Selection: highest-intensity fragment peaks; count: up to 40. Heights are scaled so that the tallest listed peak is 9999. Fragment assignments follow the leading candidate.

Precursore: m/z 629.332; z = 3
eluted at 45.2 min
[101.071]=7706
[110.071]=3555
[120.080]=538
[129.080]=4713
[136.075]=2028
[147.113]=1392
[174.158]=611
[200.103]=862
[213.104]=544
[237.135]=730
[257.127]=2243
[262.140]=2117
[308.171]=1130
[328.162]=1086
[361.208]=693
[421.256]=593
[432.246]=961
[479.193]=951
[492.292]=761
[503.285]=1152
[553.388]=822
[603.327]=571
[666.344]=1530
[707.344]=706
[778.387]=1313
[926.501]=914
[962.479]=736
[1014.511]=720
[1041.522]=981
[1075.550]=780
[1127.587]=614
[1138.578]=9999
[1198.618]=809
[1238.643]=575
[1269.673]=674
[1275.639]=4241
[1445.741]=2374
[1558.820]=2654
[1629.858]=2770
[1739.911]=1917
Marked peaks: 101.071 is a(2); 110.071 is imm H; 120.080 is imm F; 136.075 is imm Y; 147.113 is y(1); 200.103 is internal AQ; 237.135 is internal VH; 257.127 is b(3); 262.140 is y(2); 308.171 is internal AVH; 328.162 is b(4); 361.208 is y(3); 421.256 is internal IAVH; 432.246 is y(4); 503.285 is y(5); 666.344 is y(6); 707.344 is internal PDFLYA; 926.501 is y(8); 1041.522 is y(9); 1138.578 is y(10); 1275.639 is y(11); 1445.741 is y(13); 1558.820 is y(14); 1629.858 is y(15); 1739.911 is y(16)-H2O
Top candidate: GAQAIAVHPDFLYAAVDK (99%)
Modified residues: none; Elemental formula: C87H132N22O25; Share of listed intensity explained: 78%; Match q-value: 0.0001; Order not shown by the fragments: G1-Q3, A6-V7, F11-L12

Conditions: Proteolytic enzyme: trypsin.